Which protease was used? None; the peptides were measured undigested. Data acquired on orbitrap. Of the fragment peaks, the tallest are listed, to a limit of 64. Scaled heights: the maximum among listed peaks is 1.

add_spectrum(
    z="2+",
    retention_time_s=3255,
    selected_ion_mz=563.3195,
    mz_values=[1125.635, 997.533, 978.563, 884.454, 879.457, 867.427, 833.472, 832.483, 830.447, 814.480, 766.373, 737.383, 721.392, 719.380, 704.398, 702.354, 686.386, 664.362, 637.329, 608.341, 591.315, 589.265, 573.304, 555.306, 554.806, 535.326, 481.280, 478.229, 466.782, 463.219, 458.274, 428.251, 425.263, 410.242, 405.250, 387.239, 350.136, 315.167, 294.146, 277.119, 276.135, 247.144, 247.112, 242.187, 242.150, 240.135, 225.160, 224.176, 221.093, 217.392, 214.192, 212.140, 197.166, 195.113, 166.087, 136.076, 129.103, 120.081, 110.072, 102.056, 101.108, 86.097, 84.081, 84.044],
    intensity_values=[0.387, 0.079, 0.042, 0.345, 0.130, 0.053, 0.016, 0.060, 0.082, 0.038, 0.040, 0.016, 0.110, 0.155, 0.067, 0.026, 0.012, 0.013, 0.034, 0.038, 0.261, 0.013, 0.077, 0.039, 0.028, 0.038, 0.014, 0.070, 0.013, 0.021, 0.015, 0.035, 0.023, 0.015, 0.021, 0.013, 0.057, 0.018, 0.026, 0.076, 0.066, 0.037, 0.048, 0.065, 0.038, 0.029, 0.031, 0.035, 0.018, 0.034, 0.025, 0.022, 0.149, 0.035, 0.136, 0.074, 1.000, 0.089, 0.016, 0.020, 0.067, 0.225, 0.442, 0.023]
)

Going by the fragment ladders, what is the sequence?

The precursor m/z of 563.3195 at charge 2+ translates to a neutral mass of 1124.624 Da.

y series, reading in from the C-terminus, initial value water plus a proton (19.018):
y1 166.087: +147.069 = F
y2 294.146: +128.059 = Q
y4 535.326: +241.180 = perhaps K + L/I (order unknown)
y5 664.362: +129.036 = E
y6 721.392: +57.030 = G
y7 884.454: +163.062 = Y
y8 997.533: +113.079 = L/I
Remaining mass between the last y ion and MH+: 128.10 = K

b ladder, starting at 1.007 for a proton, read from the N-terminus:
b2 242.187: +241.180 = perhaps K + L/I (order unknown)
b3 405.250: +163.063 = Y
b? 591.315: +186.065 = perhaps W, or A + D, or E + G (order unknown)

Result: KLYGE<gap 241.180>QF, incomplete where a mass is shown. L stands for leucine or isoleucine, which have the same mass.

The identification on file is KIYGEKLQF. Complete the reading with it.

KL accounts for the 241.180 gap (calc. 241.179).
The peptide's calculated mass is 1124.623 Da.

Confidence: confident, 98%
Peak labels:
| m/z | ion |
|---|---|
| 84.044 | imm E-H2O |
| 84.081 | imm K-NH3 |
| 86.097 | imm L/I |
| 101.108 | a1 |
| 102.056 | imm E |
| 120.081 | imm F |
| 136.076 | imm Y |
| 166.087 | y1 |
| 214.192 | a2 |
| 224.176 | b2-H2O |
| 225.160 | b2-NH3 |
| 242.187 | b2 |
| 276.135 | y2-H2O |
| 277.119 | y2-NH3 |
| 294.146 | y2 |
| 315.167 | int GEK |
| 350.136 | int YGE |
| 387.239 | b3-H2O |
| 405.250 | b3 |
| 428.251 | int GEKL |
| 463.219 | int IYGE |
| 478.229 | int YGEK |
| 535.326 | y4 |
| 554.806 | precursor-NH3^2+ |
| 573.304 | b5-H2O |
| 591.315 | b5 |
| 664.362 | y5 |
| 721.392 | y6 |
| 814.480 | b7-H2O |
| 867.427 | y7-NH3 |
| 884.454 | y7 |
| 997.533 | y8 |
| 1125.635 | precursor |